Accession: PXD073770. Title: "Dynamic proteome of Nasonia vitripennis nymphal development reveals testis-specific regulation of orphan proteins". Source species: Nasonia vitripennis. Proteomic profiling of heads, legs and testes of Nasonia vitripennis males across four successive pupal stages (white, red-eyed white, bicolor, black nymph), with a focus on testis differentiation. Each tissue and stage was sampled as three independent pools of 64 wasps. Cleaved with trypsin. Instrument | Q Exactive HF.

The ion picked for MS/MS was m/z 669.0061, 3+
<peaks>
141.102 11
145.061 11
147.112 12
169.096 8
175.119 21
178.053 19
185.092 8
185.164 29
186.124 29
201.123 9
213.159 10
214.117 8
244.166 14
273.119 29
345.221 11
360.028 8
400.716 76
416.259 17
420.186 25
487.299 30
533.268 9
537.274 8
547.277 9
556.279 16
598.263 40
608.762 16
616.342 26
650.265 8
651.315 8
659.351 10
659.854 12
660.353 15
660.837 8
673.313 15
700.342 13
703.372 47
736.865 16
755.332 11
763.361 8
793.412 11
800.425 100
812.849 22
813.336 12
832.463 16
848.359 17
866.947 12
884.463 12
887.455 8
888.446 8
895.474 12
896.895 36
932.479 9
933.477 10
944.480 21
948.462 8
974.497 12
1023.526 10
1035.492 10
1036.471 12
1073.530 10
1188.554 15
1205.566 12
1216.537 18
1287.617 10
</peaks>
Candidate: SGQFIGKVDEGSPSEAAGLR, secure
Modified residues: none | Elemental formula: C85H137N25O31 | Monoisotopic mass: 2003.9912 Da | Error: +2.6 ppm | Matched intensity: 52% | Source protein: PDZ domain-containing protein (100123724, A0A7M7G8R3) | Taxon: Nasonia vitripennis | Order taken from the database: S1-G2, G6-K7, G18-L19
Labelled peaks:
<peaks>
141.102 11 = ?
145.061 11 = b2
147.112 12 = ?
169.096 8 = ?
175.119 21 = y1
178.053 19 = ?
185.092 8 = int SP
185.164 29 = ?
186.124 29 = int GK
201.123 9 = ?
213.159 10 = ?
214.117 8 = ?
244.166 14 = ?
273.119 29 = b3
345.221 11 = y3
360.028 8 = ?
400.716 76 = y8++
416.259 17 = y4
420.186 25 = b4
487.299 30 = y5
533.268 9 = b5
537.274 8 = ?
547.277 9 = ?
556.279 16 = ?
598.263 40 = ?
608.762 16 = ?
616.342 26 = y6
650.265 8 = ?
651.315 8 = ?
659.351 10 = ?
659.854 12 = ?
660.353 15 = ?
660.837 8 = ?
673.313 15 = ?
700.342 13 = ?
703.372 47 = y7
736.865 16 = y15++
755.332 11 = ?
763.361 8 = ?
793.412 11 = y16++
800.425 100 = y8
812.849 22 = ?
813.336 12 = ?
832.463 16 = ?
848.359 17 = ?
866.947 12 = y17++
884.463 12 = ?
887.455 8 = y9
888.446 8 = ?
895.474 12 = ?
896.895 36 = ?
932.479 9 = b9
933.477 10 = b9 isotope
944.480 21 = y10
948.462 8 = ?
974.497 12 = ?
1023.526 10 = ?
1035.492 10 = ?
1036.471 12 = ?
1073.530 10 = y11
1188.554 15 = y12
1205.566 12 = b12
1216.537 18 = ?
1287.617 10 = y13
</peaks>